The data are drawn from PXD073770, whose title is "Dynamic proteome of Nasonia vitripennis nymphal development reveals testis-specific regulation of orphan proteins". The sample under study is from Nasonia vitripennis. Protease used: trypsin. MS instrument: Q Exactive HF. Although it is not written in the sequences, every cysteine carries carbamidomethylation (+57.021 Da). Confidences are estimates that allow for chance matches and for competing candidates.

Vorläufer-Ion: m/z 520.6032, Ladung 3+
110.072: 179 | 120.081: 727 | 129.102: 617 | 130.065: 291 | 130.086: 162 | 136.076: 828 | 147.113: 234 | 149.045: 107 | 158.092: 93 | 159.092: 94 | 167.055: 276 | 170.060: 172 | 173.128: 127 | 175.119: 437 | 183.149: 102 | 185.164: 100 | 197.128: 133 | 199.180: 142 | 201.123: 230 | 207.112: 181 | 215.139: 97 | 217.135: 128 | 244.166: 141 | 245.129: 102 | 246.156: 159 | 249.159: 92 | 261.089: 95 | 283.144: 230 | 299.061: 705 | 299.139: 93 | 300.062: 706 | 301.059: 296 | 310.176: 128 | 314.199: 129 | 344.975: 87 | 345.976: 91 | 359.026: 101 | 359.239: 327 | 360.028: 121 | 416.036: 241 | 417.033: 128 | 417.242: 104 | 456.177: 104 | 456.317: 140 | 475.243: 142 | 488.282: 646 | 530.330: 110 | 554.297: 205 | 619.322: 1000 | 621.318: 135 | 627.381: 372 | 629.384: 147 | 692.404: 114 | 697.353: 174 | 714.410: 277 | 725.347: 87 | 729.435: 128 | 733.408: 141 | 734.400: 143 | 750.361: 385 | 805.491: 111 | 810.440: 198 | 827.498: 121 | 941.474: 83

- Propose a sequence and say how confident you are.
  LKYYELMMELAR, probability 99%

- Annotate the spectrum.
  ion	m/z
y1	175.12
y2	246.16
y3	359.24
y4	488.28
y5	619.32
y6	750.36
b5	697.35
b6	810.44
b7	941.47
y1-NH3	158.09
YYE internal	456.18
Imm-Y	136.08

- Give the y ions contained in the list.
  y1, y2, y3, y4, y5 and y6.